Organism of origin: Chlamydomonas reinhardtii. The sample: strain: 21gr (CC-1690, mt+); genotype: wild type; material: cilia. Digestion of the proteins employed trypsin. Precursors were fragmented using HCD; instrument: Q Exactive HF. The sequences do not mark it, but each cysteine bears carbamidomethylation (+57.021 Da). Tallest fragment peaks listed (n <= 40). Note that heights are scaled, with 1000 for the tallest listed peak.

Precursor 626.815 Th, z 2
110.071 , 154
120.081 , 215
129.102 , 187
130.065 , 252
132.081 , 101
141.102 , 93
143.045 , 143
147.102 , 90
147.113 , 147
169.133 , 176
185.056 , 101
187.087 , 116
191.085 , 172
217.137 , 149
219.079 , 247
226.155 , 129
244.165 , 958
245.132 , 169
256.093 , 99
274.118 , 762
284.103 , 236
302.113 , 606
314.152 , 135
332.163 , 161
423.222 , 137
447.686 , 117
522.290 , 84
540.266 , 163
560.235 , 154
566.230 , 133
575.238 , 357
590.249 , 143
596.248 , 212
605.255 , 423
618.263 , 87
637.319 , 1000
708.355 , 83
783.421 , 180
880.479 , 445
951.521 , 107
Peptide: DWAPPVEVDPK
Estimated probability: 0.99
Intensity explained: 55%
Cleavages seen: 5 of 10
Taxon: Chlamydomonas reinhardtii
Precursor neutral mass: 1251.615 Da
Order taken from the database: D1-W2, P5-D9
Fragment matches:
637.319: int PPVEVD
244.165: y2
274.118: a2
302.113: b2
880.479: y8
284.103: b2-H2O
129.102: y1-H2O
783.421: y7
540.266: int PVEVD
147.113: y1
423.222: int PPVE
226.155: y2-H2O
951.521: y9
522.290: int PPVEV